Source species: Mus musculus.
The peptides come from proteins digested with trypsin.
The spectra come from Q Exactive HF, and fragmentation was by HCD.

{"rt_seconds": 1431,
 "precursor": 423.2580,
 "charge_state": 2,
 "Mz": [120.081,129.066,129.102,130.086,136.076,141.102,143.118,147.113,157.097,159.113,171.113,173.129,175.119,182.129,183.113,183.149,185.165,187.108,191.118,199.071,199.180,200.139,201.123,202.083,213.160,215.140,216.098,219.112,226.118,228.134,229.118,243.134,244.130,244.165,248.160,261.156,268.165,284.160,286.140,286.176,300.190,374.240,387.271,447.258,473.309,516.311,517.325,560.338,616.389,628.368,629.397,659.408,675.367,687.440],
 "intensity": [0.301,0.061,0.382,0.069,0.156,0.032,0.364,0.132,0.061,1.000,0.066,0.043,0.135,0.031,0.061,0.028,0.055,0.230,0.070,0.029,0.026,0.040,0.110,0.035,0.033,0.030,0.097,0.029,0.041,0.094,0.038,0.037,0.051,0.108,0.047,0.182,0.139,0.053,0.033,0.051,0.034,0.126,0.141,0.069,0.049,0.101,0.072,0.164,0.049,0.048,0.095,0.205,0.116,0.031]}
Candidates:
- SVVSVLNK - 99%
Mods: none
Chemical formula: C37H68N10O12
Matched intensity: 52%
Bond coverage: 6 of 7
What each peak is: a2 = 159.113 | y1-H2O = 129.102 | b2 = 187.108 | y6 = 659.408 | y2 = 261.156 | y5 = 560.338 | b3-H2O = 268.165 | y1 = 147.113 | y3 = 374.240 | internal-LN = 228.134 | y1-NH3 = 130.086 | internal-VL-CO = 185.165 | y2-NH3 = 244.130 | b3 = 286.176 | y4 = 473.309 | internal-LN-CO = 200.139 | internal-SVL = 300.190 | internal-VL = 213.160